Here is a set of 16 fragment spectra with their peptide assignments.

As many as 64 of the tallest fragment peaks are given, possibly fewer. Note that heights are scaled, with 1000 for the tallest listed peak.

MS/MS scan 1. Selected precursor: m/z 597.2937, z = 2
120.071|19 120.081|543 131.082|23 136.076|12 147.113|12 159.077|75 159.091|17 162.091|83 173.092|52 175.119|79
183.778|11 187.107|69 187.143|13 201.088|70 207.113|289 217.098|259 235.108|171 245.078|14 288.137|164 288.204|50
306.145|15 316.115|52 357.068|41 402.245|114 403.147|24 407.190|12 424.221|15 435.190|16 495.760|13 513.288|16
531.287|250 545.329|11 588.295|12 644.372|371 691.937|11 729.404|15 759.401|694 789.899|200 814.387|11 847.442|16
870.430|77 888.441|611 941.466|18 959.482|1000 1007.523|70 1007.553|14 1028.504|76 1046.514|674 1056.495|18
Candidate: FSAEDLENIR
Confidence: very high, 99%
Monoisotopic mass: 1192.5724 Da; Share of listed intensity explained: 89%; Species: Trichoplusia ni; Measured neutral mass: 1192.573 Da
Matched peaks: 959.482 [y8+], 759.401 [y6+], 1046.514 [y9+], 888.441 [y7+], 120.081 [immonium F], 644.372 [y5+], 207.113 [a2+], 217.098 [b2-H2O+], 531.287 [y4+], 235.108 [b2+], 288.137 [b3-H2O+], 402.245 [y3+], 175.119 [y1+], 870.430 [y7-H2O+], 1028.504 [y9-H2O+], 159.077 [int(SA)], 201.088 [int(AE)], 173.092 [int(AE-CO)], 316.115 [int(AED)], 288.204 [y2+], 403.147 [int(SAED)], 131.082 [int(SA-CO)], 941.466 [y8-H2O+], 435.190 [b4+], 306.145 [b3+], 245.078 [int(ED)], 588.295 [prec-H2O++], 407.190 [a4+]

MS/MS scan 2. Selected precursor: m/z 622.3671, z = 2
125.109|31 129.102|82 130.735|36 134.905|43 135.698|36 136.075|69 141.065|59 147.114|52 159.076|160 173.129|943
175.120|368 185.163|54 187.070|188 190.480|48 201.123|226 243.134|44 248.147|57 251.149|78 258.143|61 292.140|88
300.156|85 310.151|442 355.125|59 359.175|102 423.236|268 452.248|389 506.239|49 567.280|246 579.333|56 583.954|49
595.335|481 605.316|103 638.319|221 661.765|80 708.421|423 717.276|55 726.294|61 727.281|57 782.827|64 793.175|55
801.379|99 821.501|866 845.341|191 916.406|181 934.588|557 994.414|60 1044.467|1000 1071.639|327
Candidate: ATHLILPVHSR
Confidence: very high, 99%
Monoisotopic mass: 1242.7197 Da; Share of listed intensity explained: 42%; Species: Trichoplusia ni; Measured neutral mass: 1242.720 Da
Matched peaks: 821.501 [y7+], 934.588 [y8+], 595.335 [y5+], 310.151 [b3+], 708.421 [y6+], 175.120 [y1+], 1071.639 [y9+], 423.236 [b4+], 292.140 [b3-H2O+], 251.149 [int(HL)]

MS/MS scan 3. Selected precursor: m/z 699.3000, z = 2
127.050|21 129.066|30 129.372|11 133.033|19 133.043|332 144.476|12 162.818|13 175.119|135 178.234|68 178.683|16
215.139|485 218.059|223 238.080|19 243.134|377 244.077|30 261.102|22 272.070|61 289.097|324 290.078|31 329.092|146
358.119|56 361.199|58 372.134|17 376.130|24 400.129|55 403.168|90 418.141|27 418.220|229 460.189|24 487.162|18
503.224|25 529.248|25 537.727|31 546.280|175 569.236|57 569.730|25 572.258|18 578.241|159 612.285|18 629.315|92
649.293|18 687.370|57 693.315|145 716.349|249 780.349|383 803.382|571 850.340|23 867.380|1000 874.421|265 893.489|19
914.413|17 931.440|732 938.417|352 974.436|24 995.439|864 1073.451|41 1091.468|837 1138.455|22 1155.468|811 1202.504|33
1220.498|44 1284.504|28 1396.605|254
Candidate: LEC[Carbamidomethyl]GASSM[Oxidation]QGWR
Confidence: very high, 99%
Monoisotopic mass: 1396.5864 Da; Share of listed intensity explained: 88%; Measured neutral mass: 1396.585 Da
Matched peaks: 867.380 [y7+], 995.439 [y9+], 1091.468 [y10-CH4SO+], 1155.468 [y10+], 931.440 [y9-CH4SO+], 803.382 [y7-CH4SO+], 215.139 [a2+], 780.349 [y6+], 243.134 [b2+], 938.417 [y8+], 133.043 [immonium C(cam)], 289.097 [int(C[Carbamidomethyl]GA)], 874.421 [y8-CH4SO+], 716.349 [y6-CH4SO+], 418.220 [y3+], 218.059 [int(C[Carbamidomethyl]G)], 546.280 [y4+], 578.241 [y10++], 693.315 [y5+], 175.119 [y1+], 629.315 [y5-CH4SO+], 403.168 [b3+], 361.199 [y2+], 569.236 [y10-H2O++], 129.066 [int(GA)], 1284.504 [y11+], 418.141 [int(EC[Carbamidomethyl]GA)], 569.730 [y10-NH3++], 529.248 [y4-NH3+], 376.130 [int(C[Carbamidomethyl]GAS)], 460.189 [b4+]

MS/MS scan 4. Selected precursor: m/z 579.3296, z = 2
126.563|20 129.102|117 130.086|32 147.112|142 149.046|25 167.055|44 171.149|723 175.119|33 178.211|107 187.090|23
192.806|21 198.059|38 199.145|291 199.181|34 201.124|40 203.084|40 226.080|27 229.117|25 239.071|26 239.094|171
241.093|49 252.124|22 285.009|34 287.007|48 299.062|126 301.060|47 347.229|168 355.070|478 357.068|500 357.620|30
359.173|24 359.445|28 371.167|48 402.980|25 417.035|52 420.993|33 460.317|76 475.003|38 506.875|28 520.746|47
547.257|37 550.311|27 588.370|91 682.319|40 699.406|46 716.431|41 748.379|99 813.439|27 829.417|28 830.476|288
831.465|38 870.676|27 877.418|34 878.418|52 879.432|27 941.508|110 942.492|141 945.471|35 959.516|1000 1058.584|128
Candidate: VVENQQISIK
Confidence: very high, 99%
Monoisotopic mass: 1156.6452 Da; Share of listed intensity explained: 57%; Species: Trichoplusia ni; Measured neutral mass: 1156.645 Da
Matched peaks: 959.516 [y8+], 171.149 [a2+], 199.145 [b2+], 830.476 [y7+], 347.229 [y3+], 147.112 [y1+], 942.492 [y8-NH3+], 1058.584 [y9+], 129.102 [y1-H2O+], 941.508 [y8-H2O+], 588.370 [y5+], 460.317 [y4+], 371.167 [int(NQQ)], 699.406 [y6-NH3+], 716.431 [y6+], 201.124 [int(IS)], 130.086 [y1-NH3+], 813.439 [y7-NH3+], 229.117 [int(VE)]

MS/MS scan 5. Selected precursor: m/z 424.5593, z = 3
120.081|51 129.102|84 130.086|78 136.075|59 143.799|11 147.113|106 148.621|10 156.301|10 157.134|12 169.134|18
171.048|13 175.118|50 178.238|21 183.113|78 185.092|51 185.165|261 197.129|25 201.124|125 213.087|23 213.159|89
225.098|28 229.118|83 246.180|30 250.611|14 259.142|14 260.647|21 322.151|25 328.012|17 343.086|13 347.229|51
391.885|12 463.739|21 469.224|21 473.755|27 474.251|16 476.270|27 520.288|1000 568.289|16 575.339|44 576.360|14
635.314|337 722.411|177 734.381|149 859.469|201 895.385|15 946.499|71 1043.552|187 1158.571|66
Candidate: IDPSHFVETVK
Confidence: very high, 99%
Monoisotopic mass: 1270.6558 Da; Share of listed intensity explained: 37%; Measured neutral mass: 1270.656 Da
Matched peaks: 859.469 [y7+], 1043.552 [y9+], 722.411 [y6+], 201.124 [a2+], 147.113 [y1+], 129.102 [y1-H2O+], 229.118 [b2+], 130.086 [y1-NH3+], 946.499 [y8+], 1158.571 [y10+], 120.081 [immonium F], 347.229 [y3+], 575.339 [y5+], 246.180 [y2+], 476.270 [y4+], 473.755 [y8++], 322.151 [int(PSH)], 568.289 [int(PSHFV)]

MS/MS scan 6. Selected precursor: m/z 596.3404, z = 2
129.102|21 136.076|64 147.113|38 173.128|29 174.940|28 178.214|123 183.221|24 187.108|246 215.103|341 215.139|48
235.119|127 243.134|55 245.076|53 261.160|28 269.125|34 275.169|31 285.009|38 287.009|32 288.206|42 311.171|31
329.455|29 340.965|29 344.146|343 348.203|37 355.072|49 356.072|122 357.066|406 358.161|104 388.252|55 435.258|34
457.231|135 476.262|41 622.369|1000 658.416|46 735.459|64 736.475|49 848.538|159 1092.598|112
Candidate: VDELIPHLQK
Confidence: very high, 99%
Monoisotopic mass: 1190.6659 Da; Share of listed intensity explained: 71%; Species: Trichoplusia ni; Measured neutral mass: 1190.666 Da
Matched peaks: 622.369 [y5+], 344.146 [b3+], 215.103 [b2+], 187.108 [a2+], 848.538 [y7+], 457.231 [b4+], 235.119 [int(PH)], 1092.598 [y9+], 358.161 [int(DEL)], 735.459 [y6+], 243.134 [int(EL)], 388.252 [y3+], 245.076 [int(DE)], 215.139 [int(EL-CO)], 476.262 [int(PHLQ)], 147.113 [y1+], 348.203 [int(IPH)], 275.169 [y2+], 129.102 [y1-H2O+]

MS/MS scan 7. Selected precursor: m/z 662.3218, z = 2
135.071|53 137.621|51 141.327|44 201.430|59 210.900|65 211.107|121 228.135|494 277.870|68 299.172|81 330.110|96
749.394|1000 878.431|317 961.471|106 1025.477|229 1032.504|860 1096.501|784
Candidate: VQAM[Oxidation]EPFQTTR
Confidence: high, 90%
Monoisotopic mass: 1322.6289 Da; Share of listed intensity explained: 71%; Species: Trichoplusia ni; Measured neutral mass: 1322.629 Da
Matched peaks: 749.394 [y6+], 1096.501 [y9+], 228.135 [b2+], 878.431 [y7+], 1025.477 [y8+], 211.107 [b2-NH3+], 961.471 [y8-CH4SO+], 299.172 [b3+]

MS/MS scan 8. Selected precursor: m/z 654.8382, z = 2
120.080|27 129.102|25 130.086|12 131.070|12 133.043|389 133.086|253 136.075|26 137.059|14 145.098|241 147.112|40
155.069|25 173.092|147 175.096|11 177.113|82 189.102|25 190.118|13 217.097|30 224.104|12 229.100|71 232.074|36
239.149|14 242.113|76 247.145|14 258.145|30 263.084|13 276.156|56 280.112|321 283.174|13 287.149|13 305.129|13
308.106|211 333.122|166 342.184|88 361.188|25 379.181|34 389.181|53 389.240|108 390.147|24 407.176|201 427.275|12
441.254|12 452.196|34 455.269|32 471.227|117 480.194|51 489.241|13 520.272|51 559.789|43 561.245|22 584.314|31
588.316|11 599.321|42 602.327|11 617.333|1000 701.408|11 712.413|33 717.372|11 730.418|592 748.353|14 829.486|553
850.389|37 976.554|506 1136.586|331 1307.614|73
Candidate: TAC[Carbamidomethyl]FVLPMLEK
Confidence: very high, 99%
Monoisotopic mass: 1307.6618 Da; Share of listed intensity explained: 84%; Species: Trichoplusia ni; Measured neutral mass: 1307.662 Da
Matched peaks: 617.333 [y5+], 730.418 [y6+], 829.486 [y7+], 976.554 [y8+], 133.043 [immonium C(cam)], 1136.586 [y9+], 280.112 [int(C[Carbamidomethyl]F-CO)], 145.098 [a2+], 308.106 [int(C[Carbamidomethyl]F)], 407.176 [int(C[Carbamidomethyl]FV)], 333.122 [b3+], 173.092 [b2+], 471.227 [int(PMLE)], 389.240 [y3+], 342.184 [int(LPM)], 229.100 [int(PM)], 276.156 [y2+], 480.194 [b4+], 559.789 [y9-H2O++], 599.321 [y5-H2O+], 147.112 [y1+], 232.074 [int(AC[Carbamidomethyl])], 452.196 [a4+], 712.413 [y6-H2O+], 455.269 [int(LPML)], 258.145 [y2-H2O+], 120.080 [immonium F], 129.102 [y1-H2O+], 561.245 [b5-H2O+], 247.145 [int(FV)], 305.129 [a3+], 441.254 [int(VLPM)], 130.086 [y1-NH3+]

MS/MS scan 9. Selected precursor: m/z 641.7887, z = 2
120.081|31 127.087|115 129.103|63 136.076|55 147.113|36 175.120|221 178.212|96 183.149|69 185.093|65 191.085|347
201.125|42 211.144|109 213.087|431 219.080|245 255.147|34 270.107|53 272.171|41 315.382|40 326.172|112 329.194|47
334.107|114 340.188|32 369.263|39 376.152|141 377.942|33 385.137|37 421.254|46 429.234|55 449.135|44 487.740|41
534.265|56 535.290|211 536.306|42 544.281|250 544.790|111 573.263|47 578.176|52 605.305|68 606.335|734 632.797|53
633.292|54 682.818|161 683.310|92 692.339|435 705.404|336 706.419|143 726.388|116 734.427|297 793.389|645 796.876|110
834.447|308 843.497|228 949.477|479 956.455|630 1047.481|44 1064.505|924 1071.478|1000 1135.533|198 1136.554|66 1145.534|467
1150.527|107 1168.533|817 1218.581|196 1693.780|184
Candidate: M[Oxidation]ADDEVANFVR
Confidence: very high, 99%
Monoisotopic mass: 1281.5660 Da; Share of listed intensity explained: 36%; Species: Trichoplusia ni; Measured neutral mass: 1281.563 Da
Matched peaks: 1064.505 [y9+], 606.335 [y5+], 949.477 [y8+], 191.085 [a2+], 705.404 [y6+], 834.447 [y7+], 219.080 [b2+], 175.120 [y1+], 535.290 [y4+], 1135.533 [y10+], 334.107 [b3+], 270.107 [b3-CH4SO+], 632.797 [prec-H2O++], 578.176 [b5+], 421.254 [y3+], 449.135 [b4+], 1047.481 [y9-NH3+], 385.137 [b4-CH4SO+], 120.081 [immonium F]

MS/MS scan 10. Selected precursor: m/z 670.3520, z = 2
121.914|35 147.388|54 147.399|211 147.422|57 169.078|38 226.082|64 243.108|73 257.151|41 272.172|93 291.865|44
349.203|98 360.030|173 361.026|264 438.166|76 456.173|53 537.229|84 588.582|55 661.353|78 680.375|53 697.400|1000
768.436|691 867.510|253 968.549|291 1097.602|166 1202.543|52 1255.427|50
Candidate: QNETVAPPVAASR
Confidence: high, 90%
Monoisotopic mass: 1338.6892 Da; Share of listed intensity explained: 68%; Species: Trichoplusia ni; Measured neutral mass: 1338.689 Da
Matched peaks: 697.400 [y7+], 768.436 [y8+], 968.549 [y10+], 867.510 [y9+], 1097.602 [y11+], 349.203 [y7++], 661.353 [prec-H2O++], 243.108 [b2+], 226.082 [b2-NH3+], 680.375 [y7-NH3+], 456.173 [b4-NH3+]

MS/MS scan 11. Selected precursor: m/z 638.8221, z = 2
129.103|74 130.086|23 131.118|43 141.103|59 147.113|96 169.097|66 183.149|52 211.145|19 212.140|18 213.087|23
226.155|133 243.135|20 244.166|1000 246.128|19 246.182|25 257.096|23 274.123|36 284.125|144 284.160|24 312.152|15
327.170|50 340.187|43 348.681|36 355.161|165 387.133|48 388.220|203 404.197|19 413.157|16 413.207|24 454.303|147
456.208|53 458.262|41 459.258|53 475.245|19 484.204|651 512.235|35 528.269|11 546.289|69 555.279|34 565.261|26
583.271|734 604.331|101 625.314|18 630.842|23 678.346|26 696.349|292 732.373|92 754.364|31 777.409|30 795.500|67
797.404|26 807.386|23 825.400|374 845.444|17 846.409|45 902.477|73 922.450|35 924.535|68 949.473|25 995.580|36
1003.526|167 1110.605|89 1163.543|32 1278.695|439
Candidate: IC[Carbamidomethyl]TGLWSAPGSK
Confidence: high, 90%
Monoisotopic mass: 1275.6282 Da; Share of listed intensity explained: 15%; Measured neutral mass: 1275.630 Da
Matched peaks: 388.220 [y4+], 1003.526 [y10+], 147.113 [y1+], 732.373 [y7+], 129.103 [y1-H2O+], 902.477 [y9+], 546.289 [y6+], 459.258 [y5+], 274.123 [b2+], 1163.543 [y11+], 130.086 [y1-NH3+], 246.128 [a2+], 845.444 [y8+]

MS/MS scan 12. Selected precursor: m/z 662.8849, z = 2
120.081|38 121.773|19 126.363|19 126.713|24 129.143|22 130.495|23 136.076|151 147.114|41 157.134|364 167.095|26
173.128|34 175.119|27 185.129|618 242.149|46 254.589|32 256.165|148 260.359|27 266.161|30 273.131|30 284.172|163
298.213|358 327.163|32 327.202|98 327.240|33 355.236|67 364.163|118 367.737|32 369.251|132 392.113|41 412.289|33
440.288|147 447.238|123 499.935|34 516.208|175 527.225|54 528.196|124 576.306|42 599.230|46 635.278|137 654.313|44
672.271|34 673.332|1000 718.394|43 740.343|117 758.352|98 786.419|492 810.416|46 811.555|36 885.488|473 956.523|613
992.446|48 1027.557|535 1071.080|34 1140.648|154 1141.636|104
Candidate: ALLAAVLPEHYK
Confidence: high, 95%
Monoisotopic mass: 1323.7551 Da; Share of listed intensity explained: 74%; Species: Trichoplusia ni; Measured neutral mass: 1323.755 Da
Matched peaks: 673.332 [y5+], 185.129 [b2+], 956.523 [y8+], 1027.557 [y9+], 786.419 [y6+], 885.488 [y7+], 157.134 [a2+], 298.213 [b3+], 1140.648 [y10+], 136.076 [immonium Y], 256.165 [int(LAA)], 440.288 [b5+], 369.251 [b4+], 447.238 [y3+], 364.163 [int(PEH)], 355.236 [int(LAAV)], 527.225 [int(PEHY)], 242.149 [int(AAV)], 147.114 [y1+]

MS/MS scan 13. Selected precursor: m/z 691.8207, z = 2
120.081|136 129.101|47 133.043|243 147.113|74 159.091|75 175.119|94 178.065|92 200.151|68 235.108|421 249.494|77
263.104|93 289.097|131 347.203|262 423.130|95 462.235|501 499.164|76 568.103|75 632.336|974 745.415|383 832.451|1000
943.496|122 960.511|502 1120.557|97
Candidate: DFC[Carbamidomethyl]QSLGIDATR
Confidence: very high, 99%
Monoisotopic mass: 1381.6296 Da; Share of listed intensity explained: 90%; Species: Trichoplusia ni; Measured neutral mass: 1381.627 Da
Matched peaks: 832.451 [y8+], 632.336 [y6+], 960.511 [y9+], 462.235 [y4+], 235.108 [a2+], 745.415 [y7+], 347.203 [y3+], 133.043 [immonium C(cam)], 120.081 [immonium F], 289.097 [int(C[Carbamidomethyl]Q)], 943.496 [y9-NH3+], 1120.557 [y10+], 423.130 [b3+], 175.119 [y1+], 263.104 [b2+]

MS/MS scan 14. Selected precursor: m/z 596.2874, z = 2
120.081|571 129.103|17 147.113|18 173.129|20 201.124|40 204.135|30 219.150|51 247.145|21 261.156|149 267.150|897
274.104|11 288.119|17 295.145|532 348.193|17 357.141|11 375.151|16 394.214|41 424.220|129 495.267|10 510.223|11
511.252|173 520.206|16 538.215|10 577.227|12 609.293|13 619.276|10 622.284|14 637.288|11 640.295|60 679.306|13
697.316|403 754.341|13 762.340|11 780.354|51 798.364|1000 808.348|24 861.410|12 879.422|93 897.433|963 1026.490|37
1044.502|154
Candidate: FFVTGESYGGK
Confidence: very high, 99%
Monoisotopic mass: 1190.5608 Da; Share of listed intensity explained: 97%; Measured neutral mass: 1190.560 Da
Matched peaks: 798.364 [y8+], 897.433 [y9+], 267.150 [a2+], 120.081 [immonium F], 295.145 [b2+], 697.316 [y7+], 511.252 [y5+], 1044.502 [y10+], 261.156 [y3+], 424.220 [y4+], 879.422 [y9-H2O+], 640.295 [y6+], 780.354 [y8-H2O+], 219.150 [int(FV-CO)], 394.214 [b3+], 201.124 [int(VT)], 1026.490 [y10-H2O+], 204.135 [y2+], 247.145 [int(FV)], 173.129 [int(VT-CO)], 147.113 [y1+], 288.119 [int(TGE)], 129.103 [y1-H2O+], 348.193 [int(FVT)], 375.151 [int(TGES)], 622.284 [y6-H2O+], 679.306 [y7-H2O+], 274.104 [int(GES)]

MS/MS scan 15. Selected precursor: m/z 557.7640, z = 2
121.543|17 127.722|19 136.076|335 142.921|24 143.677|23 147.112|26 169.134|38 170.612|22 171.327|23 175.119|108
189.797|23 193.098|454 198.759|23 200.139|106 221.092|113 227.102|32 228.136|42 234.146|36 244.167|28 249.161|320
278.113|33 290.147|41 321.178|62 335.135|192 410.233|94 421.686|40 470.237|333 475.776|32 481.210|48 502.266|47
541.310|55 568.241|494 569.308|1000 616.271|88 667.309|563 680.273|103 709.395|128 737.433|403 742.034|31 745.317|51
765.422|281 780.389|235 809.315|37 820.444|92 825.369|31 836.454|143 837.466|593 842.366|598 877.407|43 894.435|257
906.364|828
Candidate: GYNLVSC[Carbamidomethyl]SSK
Confidence: very high, 99%
Monoisotopic mass: 1113.5125 Da; Share of listed intensity explained: 33%; Species: Trichoplusia ni; Measured neutral mass: 1113.513 Da
Matched peaks: 667.309 [y6+], 568.241 [y5+], 193.098 [a2+], 136.076 [immonium Y], 894.435 [y8+], 780.389 [y7+], 335.135 [b3+], 221.092 [b2+], 321.178 [y3+], 481.210 [y4+], 877.407 [y8-NH3+], 234.146 [y2+], 147.112 [y1+]

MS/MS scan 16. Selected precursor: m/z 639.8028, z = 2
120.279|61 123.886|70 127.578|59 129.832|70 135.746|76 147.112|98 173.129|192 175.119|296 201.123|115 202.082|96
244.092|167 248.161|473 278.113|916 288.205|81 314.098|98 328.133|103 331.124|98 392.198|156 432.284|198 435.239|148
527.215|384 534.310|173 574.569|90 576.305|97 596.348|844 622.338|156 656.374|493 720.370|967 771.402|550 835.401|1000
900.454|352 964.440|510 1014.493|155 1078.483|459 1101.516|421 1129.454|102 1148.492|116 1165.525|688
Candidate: ISNEDGEVM[Oxidation]IR
Confidence: very high, 99%
Monoisotopic mass: 1277.5922 Da; Share of listed intensity explained: 59%; Species: Trichoplusia ni; Measured neutral mass: 1277.591 Da
Matched peaks: 835.401 [y7+], 720.370 [y6+], 1165.525 [y10+], 771.402 [y7-CH4SO+], 964.440 [y8+], 656.374 [y6-CH4SO+], 1078.483 [y9+], 1101.516 [y10-CH4SO+], 175.119 [y1+], 173.129 [a2+], 534.310 [y4+], 244.092 [int(NE)], 435.239 [y3+], 1148.492 [y10-NH3+], 201.123 [b2+], 331.124 [int(SNE)], 202.082 [int(SN)], 288.205 [y2+]

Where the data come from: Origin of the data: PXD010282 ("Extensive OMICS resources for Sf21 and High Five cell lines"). The study covers Spodoptera frugiperda and Trichoplusia ni. The sample was digested using trypsin. Fragment peaks have been charge-reduced to 1+ wherever their charge could be determined.